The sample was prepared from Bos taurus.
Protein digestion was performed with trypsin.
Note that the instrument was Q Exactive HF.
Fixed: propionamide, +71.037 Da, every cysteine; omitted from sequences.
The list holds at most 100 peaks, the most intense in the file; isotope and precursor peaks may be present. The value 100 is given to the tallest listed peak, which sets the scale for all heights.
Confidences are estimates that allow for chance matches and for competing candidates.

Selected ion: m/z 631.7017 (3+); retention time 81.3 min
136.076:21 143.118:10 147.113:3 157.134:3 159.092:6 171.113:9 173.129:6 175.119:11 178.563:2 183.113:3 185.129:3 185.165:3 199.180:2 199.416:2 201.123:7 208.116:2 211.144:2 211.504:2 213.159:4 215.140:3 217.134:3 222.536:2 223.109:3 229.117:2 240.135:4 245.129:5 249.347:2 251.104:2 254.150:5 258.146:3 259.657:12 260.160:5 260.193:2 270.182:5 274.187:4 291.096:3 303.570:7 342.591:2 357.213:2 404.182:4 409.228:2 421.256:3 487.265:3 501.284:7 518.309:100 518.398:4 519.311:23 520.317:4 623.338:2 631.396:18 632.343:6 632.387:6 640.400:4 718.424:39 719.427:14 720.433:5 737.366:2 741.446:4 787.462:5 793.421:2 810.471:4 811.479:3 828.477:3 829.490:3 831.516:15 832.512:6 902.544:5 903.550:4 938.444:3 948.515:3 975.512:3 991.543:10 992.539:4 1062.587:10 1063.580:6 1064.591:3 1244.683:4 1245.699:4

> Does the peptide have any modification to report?
None to report.

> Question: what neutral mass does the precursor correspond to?
The m/z less the proton mass (1.00728), all multiplied by 3, is 1892.083 Da.

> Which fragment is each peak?
175.12 -> y1 +R, 274.19 -> y2 +V, 421.26 -> y3 +F, 518.31 -> y4 +P, 259.66 -> y4²⁺, 718.42 -> y6 +SI, 831.52 -> y7 +L, 902.54 -> y8 +A, 171.11 -> b2 +GL, 270.18 -> b3 +V, 640.40 -> b6 +EKL, 741.45 -> b7 +T, 828.48 -> b8 +S, 991.54 -> b9 +Y, 1062.59 -> b10 +A, 501.28 -> y4-NH3, 487.27 -> b9-H2O²⁺, 1244.68 -> b12-H2O, 623.34 -> b12-NH3²⁺, 143.12 -> a2, 157.13 -> AL-CO internal, 173.13 -> LS-CO internal, 183.11 -> LS-H2O internal, 185.13 -> AL internal, 185.17 -> LV-CO internal, 201.12 -> LS internal, 211.14 -> IP internal, 213.16 -> LV internal, 215.14 -> LT internal, 217.13 -> PF-CO internal, 223.11 -> SY-CO internal, 229.12 -> VE internal, 240.14 -> EK-H2O internal, 245.13 -> PF internal, 251.10 -> SY internal, 258.15 -> EK internal, 357.21 -> VEK internal, 136.08 -> Imm-Y, 260.16 -> y4²⁺ 13C, 519.31 -> y4 13C, 520.32 -> y4 13C2, 719.43 -> y6 13C, 720.43 -> y6 13C2, 832.51 -> y7 13C, 903.55 -> y8 13C, 992.54 -> b9 13C

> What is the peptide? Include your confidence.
{"GLVEKLTSYALSIPFVR": "99%"}

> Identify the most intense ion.
The annotation at m/z 518.309 is y4, which stands for the last 4 residues (PFVR), charge 1+.

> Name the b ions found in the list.
b2, b3, b6, b7, b8, b9 and b10.

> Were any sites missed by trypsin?
No cut occurred after K5, so the count is 1.